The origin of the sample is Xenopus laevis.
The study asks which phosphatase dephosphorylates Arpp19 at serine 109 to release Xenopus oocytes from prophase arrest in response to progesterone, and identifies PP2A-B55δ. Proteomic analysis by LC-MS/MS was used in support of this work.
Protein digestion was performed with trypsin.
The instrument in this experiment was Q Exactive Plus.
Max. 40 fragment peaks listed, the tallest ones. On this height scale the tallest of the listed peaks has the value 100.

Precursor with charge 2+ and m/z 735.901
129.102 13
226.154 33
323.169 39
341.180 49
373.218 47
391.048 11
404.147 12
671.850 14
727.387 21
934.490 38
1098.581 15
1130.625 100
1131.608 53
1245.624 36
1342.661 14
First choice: KPDPVSFVLDTPR
Probability: 90%
Chemical formula: C67H107N17O20; Theoretical neutral mass: 1469.7878 Da; Share of listed intensity explained: 79%; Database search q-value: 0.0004; Protein match: Eukaryotic translation initiation factor 3 subunit G-A (eif3g-a, Q6DJI8)
Identified fragments:
373.22 → y(3)
934.49 → y(8)
1130.63 → y(10)
1245.62 → y(11)
671.85 → y(12)++
226.15 → b(2)
341.18 → b(3)
1098.58 → b(10)
323.17 → b(3)-H2O
727.39 → prec-NH3++